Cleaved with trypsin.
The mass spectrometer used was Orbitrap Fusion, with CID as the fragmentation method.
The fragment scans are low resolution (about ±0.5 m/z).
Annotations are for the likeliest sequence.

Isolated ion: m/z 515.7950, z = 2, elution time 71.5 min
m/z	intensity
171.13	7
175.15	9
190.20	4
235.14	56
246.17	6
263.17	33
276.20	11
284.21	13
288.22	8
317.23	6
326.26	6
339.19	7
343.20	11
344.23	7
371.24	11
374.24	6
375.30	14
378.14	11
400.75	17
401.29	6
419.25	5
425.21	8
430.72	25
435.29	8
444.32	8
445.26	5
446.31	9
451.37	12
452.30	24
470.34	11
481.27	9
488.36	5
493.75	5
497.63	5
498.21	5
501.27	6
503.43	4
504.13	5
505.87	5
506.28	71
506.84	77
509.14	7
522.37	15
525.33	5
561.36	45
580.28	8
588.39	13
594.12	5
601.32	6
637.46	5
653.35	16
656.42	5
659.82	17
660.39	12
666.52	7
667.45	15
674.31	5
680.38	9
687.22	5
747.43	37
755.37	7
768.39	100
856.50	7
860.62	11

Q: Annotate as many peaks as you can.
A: 175.15 [y1 +R], 276.20 [y2 +T], 375.30 [y3 +V], 446.31 [y4 +A], 561.36 [y5 +D], 660.39 [y6 +V], 747.43 [y7 +S], 374.24 [y7(2+)], 860.62 [y8 +L], 430.72 [y8(2+)], 171.13 [b2 +GL], 284.21 [b3 +L], 371.24 [b4 +S], 470.34 [b5 +V], 656.42 [b7 +DA], 755.37 [b8 +V], 856.50 [b9 +T], 452.30 [b5-18], 343.20 [a4], 506.84 [precursor-18(2+)]

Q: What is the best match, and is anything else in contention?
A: GLLSVDAVTR (confidence 99%)

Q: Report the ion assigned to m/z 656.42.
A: The annotation at m/z 656.42 is b7, which stands for the first 7 residues (GLLSVDA), charge 1+.